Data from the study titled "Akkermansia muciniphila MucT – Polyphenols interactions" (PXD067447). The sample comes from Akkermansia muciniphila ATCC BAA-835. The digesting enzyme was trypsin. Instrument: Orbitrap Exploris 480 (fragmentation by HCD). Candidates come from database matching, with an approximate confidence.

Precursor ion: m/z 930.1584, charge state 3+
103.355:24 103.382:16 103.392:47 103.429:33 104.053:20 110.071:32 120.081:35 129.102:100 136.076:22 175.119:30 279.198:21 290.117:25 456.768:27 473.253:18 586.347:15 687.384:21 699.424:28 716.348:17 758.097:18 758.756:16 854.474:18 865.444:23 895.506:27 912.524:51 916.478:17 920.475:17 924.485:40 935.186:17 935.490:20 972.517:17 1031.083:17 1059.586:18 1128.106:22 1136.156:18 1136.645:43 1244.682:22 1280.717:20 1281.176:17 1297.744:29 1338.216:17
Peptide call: SMALNPDRATLNFLNAFPEEIRLR
Probability: 0.90
Could also be: none in contention
Modified residues: none; Chemical formula: C123H198N36O36S; Calculated mass: 2787.4490 Da; Intensity explained: 36%; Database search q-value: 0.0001; Organism: Akkermansia muciniphila; Measured neutral mass: 2787.453 Da
Peaks accounted for: y1 175.119 | y4++ 279.198 | y7 912.524 | y7++ 456.768 | y8 1059.586 | y10 1244.682 | b3 290.117 | b13++ 716.348 | b16++ 865.444 | y7-NH3 895.506 | y19-NH3++ 1128.106 | prec-NH3+++ 924.485 | immonium M 104.053 | immonium F 120.081